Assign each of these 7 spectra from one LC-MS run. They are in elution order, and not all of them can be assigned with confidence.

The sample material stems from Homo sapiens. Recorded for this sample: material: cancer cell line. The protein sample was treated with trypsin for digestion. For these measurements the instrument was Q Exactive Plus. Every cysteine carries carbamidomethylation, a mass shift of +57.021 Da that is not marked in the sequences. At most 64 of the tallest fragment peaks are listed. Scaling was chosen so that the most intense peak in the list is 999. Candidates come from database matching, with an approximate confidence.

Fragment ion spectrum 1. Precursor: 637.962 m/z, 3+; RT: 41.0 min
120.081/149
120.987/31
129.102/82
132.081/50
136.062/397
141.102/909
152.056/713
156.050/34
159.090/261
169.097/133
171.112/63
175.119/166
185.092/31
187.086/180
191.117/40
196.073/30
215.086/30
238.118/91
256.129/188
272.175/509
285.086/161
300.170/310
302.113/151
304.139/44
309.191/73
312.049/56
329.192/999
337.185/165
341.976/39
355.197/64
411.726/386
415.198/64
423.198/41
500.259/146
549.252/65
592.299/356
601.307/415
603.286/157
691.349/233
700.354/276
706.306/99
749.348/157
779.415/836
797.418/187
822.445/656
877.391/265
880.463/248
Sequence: IWDPTPSHTPAGAAT[Phospho]PGR
Conf.: 0.90
PTMs: phosphorylation on T15
Explained peaks:
mz,ion
175.119,y1
329.192,y3
877.391,y9
749.348,y15²⁺
300.170,b2
415.198,b3
779.415,y9-H3PO4
880.463,y10-H3PO4
549.252,y11-H2O²⁺
601.307,y13-H3PO4²⁺
700.354,y15-H3PO4²⁺
272.175,a2
141.102,PA-CO internal
169.097,PA internal
185.092,PS internal
302.113,WD internal
423.198,TPSH internal
159.090,immonium W

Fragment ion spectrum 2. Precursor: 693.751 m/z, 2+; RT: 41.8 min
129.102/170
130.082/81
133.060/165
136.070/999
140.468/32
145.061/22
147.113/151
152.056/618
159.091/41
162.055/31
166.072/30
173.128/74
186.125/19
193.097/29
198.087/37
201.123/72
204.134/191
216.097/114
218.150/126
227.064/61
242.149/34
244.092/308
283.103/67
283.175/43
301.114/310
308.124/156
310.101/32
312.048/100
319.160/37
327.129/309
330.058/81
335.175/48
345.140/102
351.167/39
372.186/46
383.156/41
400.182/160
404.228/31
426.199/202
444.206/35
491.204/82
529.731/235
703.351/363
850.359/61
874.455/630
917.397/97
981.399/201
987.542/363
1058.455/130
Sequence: SGYMS[Phospho]DSDLM[Oxidation]GK
Conf.: 0.60
Next best: SGYM[Oxidation]S[Phospho]DSDLMGK 0.25; SGYM[Oxidation]SDS[Phospho]DLMGK 0.05
Explained peaks, assuming the first:
mz,ion
147.113,y1
204.134,y2
351.167,y3
145.061,b2
308.124,b3
129.102,y1-H2O
186.125,y2-H2O
850.359,y8-H3PO4
981.399,y9-H3PO4
491.204,y9-H3PO4²⁺

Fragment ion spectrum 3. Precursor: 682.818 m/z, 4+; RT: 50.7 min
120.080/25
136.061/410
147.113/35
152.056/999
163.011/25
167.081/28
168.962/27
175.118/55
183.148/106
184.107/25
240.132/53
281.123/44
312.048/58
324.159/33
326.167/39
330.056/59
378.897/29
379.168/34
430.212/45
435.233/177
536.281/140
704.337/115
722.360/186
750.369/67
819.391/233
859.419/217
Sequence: GPSHPLDLGTSS[Phospho]PNTSQIHWTPYR
Conf.: 0.65
Next best: GPSHPLDLGTS[Phospho]SPNTSQIHWTPYR 0.15; GPSHPLDLGT[Phospho]SSPNTSQIHWTPYR 0.10; other 0.10
Explained peaks, assuming the first:
mz,ion
175.118,y1
435.233,y3
536.281,y4
722.360,y5
859.419,y6
430.212,y6²⁺
750.369,y12²⁺
379.168,b4
704.337,b7
326.167,PLD internal

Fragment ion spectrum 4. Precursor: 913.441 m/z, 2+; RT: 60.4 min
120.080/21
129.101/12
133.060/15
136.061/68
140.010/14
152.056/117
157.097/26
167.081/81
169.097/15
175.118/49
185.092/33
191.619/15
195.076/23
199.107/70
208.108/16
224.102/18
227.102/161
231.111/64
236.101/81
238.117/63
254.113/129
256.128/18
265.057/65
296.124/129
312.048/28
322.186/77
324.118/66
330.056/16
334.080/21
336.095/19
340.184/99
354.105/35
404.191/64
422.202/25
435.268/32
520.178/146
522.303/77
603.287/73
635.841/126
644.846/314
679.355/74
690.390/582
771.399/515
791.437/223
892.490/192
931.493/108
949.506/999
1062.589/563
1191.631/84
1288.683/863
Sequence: VSS[Phospho]PSPELGTTPASIFR
Conf.: 0.80
Next best: VSSPS[Phospho]PELGTTPASIFR 0.15
Explained peaks, assuming the first:
mz,ion
175.118,y1
322.186,y2
435.268,y3
522.303,y4
690.390,y6
791.437,y7
892.490,y8
949.506,y9
1062.589,y10
1191.631,y11
1288.683,y12
644.846,y12²⁺
354.105,b3
931.493,y9-H2O
635.841,y12-H2O²⁺
679.355,y13-H2O²⁺
771.399,y15-H3PO4²⁺
169.097,b2-H2O
256.128,b3-H3PO4
336.095,b3-H2O
520.178,b5-H2O
157.097,PS-CO internal
167.081,PS-H2O internal
185.092,PS internal
199.107,TP internal
227.102,PE internal
265.057,S[Phospho]P internal
340.184,PEL internal
120.080,immonium F

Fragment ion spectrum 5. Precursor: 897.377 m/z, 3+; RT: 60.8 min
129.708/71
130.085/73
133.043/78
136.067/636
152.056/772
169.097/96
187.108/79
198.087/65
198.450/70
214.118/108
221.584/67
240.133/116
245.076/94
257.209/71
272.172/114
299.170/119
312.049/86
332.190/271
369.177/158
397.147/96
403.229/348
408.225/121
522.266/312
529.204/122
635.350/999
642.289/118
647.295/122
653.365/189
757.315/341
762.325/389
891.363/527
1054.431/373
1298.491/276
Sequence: S[Phospho]TGVVNIPAAECLDEYEDDEAGQK
Conf.: 0.65
Next best: ST[Phospho]GVVNIPAAECLDEYEDDEAGQK 0.25
Explained peaks, assuming the first:
mz,ion
332.190,y3
403.229,y4
647.295,y6
762.325,y7
891.363,y8
1054.431,y9
1298.491,y11
130.085,y1-NH3
653.365,b7-H3PO4
240.133,PAA internal
369.177,PAAE internal
529.204,PAAEC internal
642.289,PAAECL internal
133.043,immonium C(cam)

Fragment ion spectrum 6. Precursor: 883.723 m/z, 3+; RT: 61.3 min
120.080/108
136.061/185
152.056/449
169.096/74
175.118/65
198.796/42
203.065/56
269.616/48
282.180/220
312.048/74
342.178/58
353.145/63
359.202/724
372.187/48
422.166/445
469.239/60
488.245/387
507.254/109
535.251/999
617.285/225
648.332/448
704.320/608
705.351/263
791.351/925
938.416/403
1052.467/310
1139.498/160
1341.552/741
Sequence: S[Phospho]SDPALIGLSTSVSDSNFSSEEPSR
Conf.: 0.35
Next best: SS[Phospho]DPALIGLSTSVSDSNFSSEEPSR 0.35; SSDPALIGLS[Phospho]TSVSDSNFSSEEPSR 0.10; SSDPALIGLSTS[Phospho]VSDSNFSSEEPSR 0.05; other 0.15
Explained peaks, assuming the first:
mz,ion
175.118,y1
359.202,y3
488.245,y4
617.285,y5
704.320,y6
791.351,y7
938.416,y8
1052.467,y9
1139.498,y10
1341.552,y12
342.178,y3-NH3
169.096,PA internal
203.065,SD internal
282.180,PAL internal
120.080,immonium F

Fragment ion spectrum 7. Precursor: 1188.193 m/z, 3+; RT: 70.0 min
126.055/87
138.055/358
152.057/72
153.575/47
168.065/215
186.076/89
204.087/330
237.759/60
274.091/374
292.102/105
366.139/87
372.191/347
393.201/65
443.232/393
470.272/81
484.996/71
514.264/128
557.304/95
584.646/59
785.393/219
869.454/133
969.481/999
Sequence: unidentified